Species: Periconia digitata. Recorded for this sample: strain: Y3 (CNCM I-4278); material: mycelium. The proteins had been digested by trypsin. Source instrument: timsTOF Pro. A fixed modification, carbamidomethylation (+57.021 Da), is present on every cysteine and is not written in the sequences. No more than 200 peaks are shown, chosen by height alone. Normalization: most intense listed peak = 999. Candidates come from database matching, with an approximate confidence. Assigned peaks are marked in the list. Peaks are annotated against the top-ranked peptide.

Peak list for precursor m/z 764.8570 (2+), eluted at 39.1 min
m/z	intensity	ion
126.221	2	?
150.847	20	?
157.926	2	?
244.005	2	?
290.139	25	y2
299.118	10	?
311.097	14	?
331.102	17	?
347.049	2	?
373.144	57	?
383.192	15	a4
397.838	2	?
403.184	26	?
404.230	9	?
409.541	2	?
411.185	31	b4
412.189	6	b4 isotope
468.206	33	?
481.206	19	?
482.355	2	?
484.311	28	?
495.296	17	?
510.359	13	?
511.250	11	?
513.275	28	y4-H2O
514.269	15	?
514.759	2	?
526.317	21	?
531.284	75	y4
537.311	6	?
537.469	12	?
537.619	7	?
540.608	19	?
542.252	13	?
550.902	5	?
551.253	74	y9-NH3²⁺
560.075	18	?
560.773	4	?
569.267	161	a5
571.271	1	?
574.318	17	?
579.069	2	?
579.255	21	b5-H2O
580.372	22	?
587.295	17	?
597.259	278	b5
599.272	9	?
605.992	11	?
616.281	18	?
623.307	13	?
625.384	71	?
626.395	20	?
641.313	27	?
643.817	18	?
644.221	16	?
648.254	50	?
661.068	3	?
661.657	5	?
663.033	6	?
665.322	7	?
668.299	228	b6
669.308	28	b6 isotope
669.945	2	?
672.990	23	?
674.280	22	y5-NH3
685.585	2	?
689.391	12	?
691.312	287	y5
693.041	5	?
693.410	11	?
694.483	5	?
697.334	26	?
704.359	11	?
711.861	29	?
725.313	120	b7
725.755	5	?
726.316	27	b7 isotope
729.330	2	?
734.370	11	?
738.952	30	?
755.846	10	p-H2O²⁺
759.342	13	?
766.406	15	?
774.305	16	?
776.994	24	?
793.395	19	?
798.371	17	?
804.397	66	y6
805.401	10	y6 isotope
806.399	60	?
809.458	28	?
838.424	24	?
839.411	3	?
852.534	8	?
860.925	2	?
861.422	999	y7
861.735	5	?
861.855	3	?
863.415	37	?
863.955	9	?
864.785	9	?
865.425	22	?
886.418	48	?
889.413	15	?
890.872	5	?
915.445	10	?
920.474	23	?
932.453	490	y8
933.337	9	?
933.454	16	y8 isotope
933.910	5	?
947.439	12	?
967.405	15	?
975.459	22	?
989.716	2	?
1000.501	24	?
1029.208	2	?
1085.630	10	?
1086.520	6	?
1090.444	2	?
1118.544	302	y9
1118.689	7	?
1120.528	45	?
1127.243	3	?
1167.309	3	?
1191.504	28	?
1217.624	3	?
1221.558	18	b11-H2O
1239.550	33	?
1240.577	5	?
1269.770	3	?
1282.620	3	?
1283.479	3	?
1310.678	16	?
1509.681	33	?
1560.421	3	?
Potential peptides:
1. [Gln->pyro-Glu]-QLGEWAGLCQLDR (99%)
Chemical formula: C66H101N19O21S; Error: -9.5 ppm; Matched intensity: 67%; Protein match: 40S ribosomal protein S12 (PDIGIT_LOCUS6139, A0A9W4UF03); Position in protein: 101-113; Taxon: Periconia digitata; Measured neutral mass: 1527.699 Da